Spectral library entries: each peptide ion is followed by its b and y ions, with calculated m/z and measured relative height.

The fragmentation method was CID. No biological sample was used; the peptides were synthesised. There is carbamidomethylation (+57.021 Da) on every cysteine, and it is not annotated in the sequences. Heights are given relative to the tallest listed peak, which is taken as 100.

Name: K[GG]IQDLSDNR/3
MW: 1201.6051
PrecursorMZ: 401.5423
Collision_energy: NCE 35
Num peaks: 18
175.119 2 y1
202.598 2 y3^2
246.114 16 y4^2
289.162 18 y2
300.161 4 b4^2
302.656 5 y5^2
356.229 70 b2
360.170 3 y6^2
404.189 2 y3
424.199 4 y7^2
457.733 3 b7^2
480.741 2 y8^2
484.288 6 b3
491.221 100 y4
599.315 22 b4
604.305 1 y5
712.399 7 b5
719.332 2 y6

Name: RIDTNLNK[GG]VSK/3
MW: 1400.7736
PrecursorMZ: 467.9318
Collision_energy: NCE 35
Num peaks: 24
147.113 6 y1
234.145 31 y2
243.637 4 b4^2
270.192 5 b2
288.179 9 y4^2
300.659 4 b5^2
333.213 48 y3
345.201 14 y5^2
357.201 15 b6^2
385.219 29 b3
401.743 36 y6^2
414.222 4 b7^2
458.764 6 y7^2
486.267 16 b4
509.288 42 y8^2
535.291 30 b8^2
575.351 36 y4
584.825 15 b9^2
600.310 100 b5
628.341 16 b10^2
689.394 74 y5
713.394 25 b6
802.478 8 y6
827.437 11 b7

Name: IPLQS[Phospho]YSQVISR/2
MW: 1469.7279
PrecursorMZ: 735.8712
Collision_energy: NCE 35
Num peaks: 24
211.144 6 b2
262.151 23 y2
324.228 8 b3
345.201 1 y6^2
375.235 22 y3
426.732 3 y7^2
452.287 17 b4
474.303 16 y4
510.232 3 y8^2
574.261 13 y9^2
602.362 23 y5
619.285 20 b5
630.803 91 y10^2
679.329 100 y11^2
782.348 2 b6
852.457 1 y7
869.380 2 b7
997.439 2 b8
1019.456 43 y8
1096.507 12 b9
1209.592 8 b10
1260.598 9 y10
1296.624 2 b11
1357.651 1 y11

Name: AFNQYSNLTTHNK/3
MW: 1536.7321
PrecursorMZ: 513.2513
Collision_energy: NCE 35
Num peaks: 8
219.113 6 b2
457.738 3 y8^2
499.262 2 y4
539.270 7 y9^2
600.310 2 y5
603.299 8 y10^2
660.321 100 y11^2
733.855 5 y12^2

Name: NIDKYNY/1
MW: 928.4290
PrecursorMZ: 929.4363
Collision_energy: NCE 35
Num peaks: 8
343.161 11 b3
459.187 4 y3
471.256 28 b4
587.282 18 y4
634.320 100 b5
702.309 44 y5
748.362 93 b6
815.393 7 y6

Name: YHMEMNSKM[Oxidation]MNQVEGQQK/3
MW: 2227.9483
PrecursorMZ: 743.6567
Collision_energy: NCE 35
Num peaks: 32
301.130 25 b2
408.714 1 y7^2
432.170 6 b3
460.251 11 y4
561.213 4 b4
584.733 3 b9^2
589.294 12 y5
604.774 3 y10^2
650.253 4 b10^2
668.821 2 y11^2
688.362 10 y6
692.253 4 b5
707.275 9 b11^2
712.337 6 y12^2
769.359 2 y13^2
771.304 6 b12^2
806.296 4 b6
816.421 4 y7
820.838 7 b13^2
834.879 10 y14^2
885.359 8 b14^2
893.328 1 b7
899.400 16 y15^2
913.870 2 b15^2
930.464 7 y8
964.920 100 y16^2
977.899 4 b16^2
1021.423 2 b8
1033.450 2 y17^2
1041.929 5 b17^2
1061.504 6 y9
1208.540 2 y10